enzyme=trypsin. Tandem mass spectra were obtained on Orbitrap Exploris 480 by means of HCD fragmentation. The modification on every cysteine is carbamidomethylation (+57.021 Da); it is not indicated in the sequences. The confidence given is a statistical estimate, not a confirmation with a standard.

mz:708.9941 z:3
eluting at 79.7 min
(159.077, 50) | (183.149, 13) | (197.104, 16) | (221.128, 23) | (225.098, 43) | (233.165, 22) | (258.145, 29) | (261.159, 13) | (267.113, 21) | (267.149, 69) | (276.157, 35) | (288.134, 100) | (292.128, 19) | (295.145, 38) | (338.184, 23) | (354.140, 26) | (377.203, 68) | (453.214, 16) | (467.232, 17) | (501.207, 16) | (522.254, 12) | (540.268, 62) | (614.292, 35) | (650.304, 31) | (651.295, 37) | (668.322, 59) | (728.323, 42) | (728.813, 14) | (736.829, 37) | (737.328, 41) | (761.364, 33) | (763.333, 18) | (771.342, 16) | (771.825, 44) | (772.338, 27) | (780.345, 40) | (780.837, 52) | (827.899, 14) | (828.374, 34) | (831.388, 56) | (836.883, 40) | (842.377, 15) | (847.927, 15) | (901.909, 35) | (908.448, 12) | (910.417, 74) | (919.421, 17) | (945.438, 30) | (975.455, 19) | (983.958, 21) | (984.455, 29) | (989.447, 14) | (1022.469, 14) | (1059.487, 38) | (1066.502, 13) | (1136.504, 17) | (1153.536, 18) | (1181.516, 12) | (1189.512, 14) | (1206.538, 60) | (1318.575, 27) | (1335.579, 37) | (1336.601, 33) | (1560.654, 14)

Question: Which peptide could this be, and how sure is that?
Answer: GTFFISHEFNNYQYTEK
Conf.: very strong

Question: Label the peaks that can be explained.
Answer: 276.16: y2 | 377.20: y3 | 540.27: y4 | 668.32: y5 | 831.39: y6 | 945.44: y7 | 1059.49: y8 | 1206.54: y9 | 1335.58: y10 | 736.83: y11^2 | 780.35: y12^2 | 836.88: y13^2 | 910.42: y14^2 | 983.96: y15^2 | 159.08: b2 | 453.21: b4 | 919.42: b8 | 1066.50: b9 | 258.15: y2-18 | 522.25: y4-18 | 650.30: y5-18 | 651.30: y5-17 | 1189.51: y9-17 | 1318.58: y10-17 | 728.32: y11-17^2 | 771.34: y12-18^2 | 771.83: y12-17^2 | 828.37: y13-17^2 | 901.91: y14-17^2 | 975.46: y15-17^2 | 288.13: b3-18 | 197.10: int. SH-28 | 225.10: int. SH | 233.17: int. FI-28 | 261.16: int. FI | 267.15: int. FF-28 | 292.13: int. YQ | 295.15: int. FF | 338.18: int. ISH | 354.14: int. SHE | 501.21: int. SHEF | 737.33: y11^2 isotope | 984.46: y15^2 isotope

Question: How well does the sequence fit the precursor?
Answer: Theoretical m/z 708.9936; mass error +0.8 ppm.

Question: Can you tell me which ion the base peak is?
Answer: m/z 288.134 is labelled b3-18, which refers to the first 3 residues (GTF), charge 1+ after loss of water.